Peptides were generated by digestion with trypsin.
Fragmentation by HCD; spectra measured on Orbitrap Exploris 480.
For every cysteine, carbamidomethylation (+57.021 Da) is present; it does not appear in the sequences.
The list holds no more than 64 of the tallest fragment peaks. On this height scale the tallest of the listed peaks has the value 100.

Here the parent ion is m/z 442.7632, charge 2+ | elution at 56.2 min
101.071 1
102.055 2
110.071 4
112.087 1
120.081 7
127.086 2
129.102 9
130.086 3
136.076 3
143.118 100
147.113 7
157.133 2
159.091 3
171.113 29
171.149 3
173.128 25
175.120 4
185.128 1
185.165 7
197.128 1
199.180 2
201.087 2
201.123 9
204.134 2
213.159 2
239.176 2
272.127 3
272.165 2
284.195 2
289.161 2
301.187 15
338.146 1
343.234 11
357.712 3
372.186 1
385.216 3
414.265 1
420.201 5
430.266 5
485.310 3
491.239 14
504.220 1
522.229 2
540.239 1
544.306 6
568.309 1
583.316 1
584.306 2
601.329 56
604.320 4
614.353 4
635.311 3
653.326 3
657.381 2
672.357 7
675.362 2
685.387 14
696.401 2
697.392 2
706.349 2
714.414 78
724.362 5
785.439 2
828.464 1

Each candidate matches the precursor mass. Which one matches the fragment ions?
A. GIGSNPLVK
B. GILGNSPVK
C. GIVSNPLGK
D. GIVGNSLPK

GILGNSPVK, candidate B. Matching b and y ions: 5 for A, 9 for B, 7 for C and 4 for D.

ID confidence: secure, 99%
Peak identities: a2+ (143.118), y7+ (714.414), y6+ (601.329), b2+ (171.113), y3+ (343.234), y1-H2O+ (129.102), y1+ (147.113), y5+ (544.306), y4+ (430.266), y7++ (357.712), y1-NH3+ (130.086), y7-NH3+ (697.392), y6-NH3+ (584.306), y7-H2O+ (696.401), b3+ (284.195), int(PV) (197.128), int(LGNS) (372.186), y6-H2O+ (583.316)
Apparently also in the isolation window: EAHTTLAIAMNR (3+, m/z 443.23): y1+ (175.120), b2+ (201.087), y2+ (289.161), b3+ (338.146), y3+ (420.201), y4+ (491.239), b5+ (540.239), y5+ (604.320), b6+ (653.326), y6+ (675.362), b7+ (724.362)